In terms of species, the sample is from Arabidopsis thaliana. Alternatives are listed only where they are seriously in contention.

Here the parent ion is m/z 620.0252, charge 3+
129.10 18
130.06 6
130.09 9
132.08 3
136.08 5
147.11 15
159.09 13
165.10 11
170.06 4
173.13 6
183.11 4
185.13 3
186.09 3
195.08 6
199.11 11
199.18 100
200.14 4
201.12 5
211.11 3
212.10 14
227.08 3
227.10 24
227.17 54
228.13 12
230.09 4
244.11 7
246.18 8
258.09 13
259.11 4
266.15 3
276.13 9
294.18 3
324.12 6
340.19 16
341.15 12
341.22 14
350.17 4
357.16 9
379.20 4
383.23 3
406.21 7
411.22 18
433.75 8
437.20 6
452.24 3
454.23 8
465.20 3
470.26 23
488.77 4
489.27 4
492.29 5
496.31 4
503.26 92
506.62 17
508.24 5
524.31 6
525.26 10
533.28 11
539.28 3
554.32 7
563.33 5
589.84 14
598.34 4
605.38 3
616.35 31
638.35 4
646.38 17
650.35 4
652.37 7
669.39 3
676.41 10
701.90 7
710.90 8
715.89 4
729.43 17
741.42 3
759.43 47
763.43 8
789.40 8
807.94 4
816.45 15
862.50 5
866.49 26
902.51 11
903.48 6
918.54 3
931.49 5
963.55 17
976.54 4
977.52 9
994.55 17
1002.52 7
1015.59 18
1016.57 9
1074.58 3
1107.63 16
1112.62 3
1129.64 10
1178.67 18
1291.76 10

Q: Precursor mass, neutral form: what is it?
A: It is 1857.054 Da, since (m/z − 1.00728) × 3 gives that value.

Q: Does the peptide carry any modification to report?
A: Yes. Modification entry: carbamidomethylation on C14.

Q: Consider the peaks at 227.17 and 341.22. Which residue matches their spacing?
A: The interval measures 114.05 and matches asparagine (N), residue mass 114.04.

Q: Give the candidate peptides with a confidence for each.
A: LLNPELAIQHILPC[+57.0215]VK (good)

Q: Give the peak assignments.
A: a2 (199.18) | y4 (503.26) | b2 (227.17) | y13++ (759.43) | y5 (616.35) | y7 (866.49) | internal PE (227.10) | y10 (1178.67) | internal PELA (411.22) | y1-H2O (129.10) | y11++ (646.38) | y13+++ (506.62) | y6 (729.43) | y8 (994.55) | y9 (1107.63) | internal PEL (340.19) | y14++ (816.45) | y1 (147.11) | y10++ (589.84) | b3 (341.22) | internal NP (212.10) | internal PC[+57.0215] (258.09) | internal LN (228.13) | internal NPE (341.15) | internal PE-CO (199.11) | y11 (1291.76) | b10 (1129.64) | internal PC[+57.0215]V (357.16) | y1-NH3 (130.09) | y8-NH3 (977.52) | y2 (246.18) | y7++ (433.75) | internal LNPE (454.23) | y12++ (710.90) | y12-H2O++ (701.90) | y3 (406.21) | y9++ (554.32) | internal PELAIQ (652.37) | internal PELAI (524.31) | internal IQHI (492.29) | y8-NH3++ (489.27) | internal IQH (379.20) | internal LN-CO (200.14) | y14-NH3++ (807.94) | internal PC[+57.0215]-CO (230.09) | internal LA (185.13) | b12-H2O++ (669.39) | b10-NH3 (1112.62)